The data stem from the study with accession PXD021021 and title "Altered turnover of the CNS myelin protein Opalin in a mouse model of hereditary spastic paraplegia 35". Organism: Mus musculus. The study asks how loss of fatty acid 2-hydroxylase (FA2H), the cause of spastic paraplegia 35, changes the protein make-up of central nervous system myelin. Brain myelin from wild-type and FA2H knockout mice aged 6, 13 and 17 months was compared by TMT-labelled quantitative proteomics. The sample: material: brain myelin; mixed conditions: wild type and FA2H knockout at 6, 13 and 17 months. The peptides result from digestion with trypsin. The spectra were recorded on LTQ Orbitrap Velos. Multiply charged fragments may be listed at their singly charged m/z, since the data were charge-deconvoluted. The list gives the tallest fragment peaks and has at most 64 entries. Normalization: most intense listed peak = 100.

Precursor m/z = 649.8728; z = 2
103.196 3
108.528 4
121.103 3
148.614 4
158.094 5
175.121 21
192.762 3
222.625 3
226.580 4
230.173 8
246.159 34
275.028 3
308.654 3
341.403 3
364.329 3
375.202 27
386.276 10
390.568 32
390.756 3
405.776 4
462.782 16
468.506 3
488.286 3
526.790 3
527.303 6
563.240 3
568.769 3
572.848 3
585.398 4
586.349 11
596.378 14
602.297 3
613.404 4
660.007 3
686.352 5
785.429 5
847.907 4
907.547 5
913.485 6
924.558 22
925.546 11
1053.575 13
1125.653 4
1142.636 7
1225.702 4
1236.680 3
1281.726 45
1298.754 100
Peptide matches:
1. [TMT6plex]-RQVPVDEAR: high, 99%
Mods: a TMT 6/10/11-plex tag on the N-terminus | Molecular formula: C52[13C]4H96N17[15N]O17 | Theoretical neutral mass: 1297.7305 Da | Precursor mass error: +0.4 ppm | Backbone bonds with an ion: 6 of 8 | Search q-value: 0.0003 | From protein: Ras-related protein Ral-B (Ralb, Q9JIW9) | Residues: 136-144 | Protein's organism: Mus musculus | Neutral mass: 1297.731 Da
Matched peaks:
| m/z | ion |
|---|---|
| 158.094 | y(1)-NH3 |
| 175.121 | y(1) |
| 230.173 | whole tag |
| 246.159 | y(2) |
| 375.202 | y(3) |
| 386.276 | b(1) |
| 462.782 | b(6)(2+) |
| 527.303 | b(7)(2+) |
| 596.378 | b(3)-NH3 |
| 613.404 | b(3) |
| 686.352 | y(6) |
| 785.429 | y(7) |
| 913.485 | y(8) |
| 924.558 | b(6) |
| 1298.754 | precursor |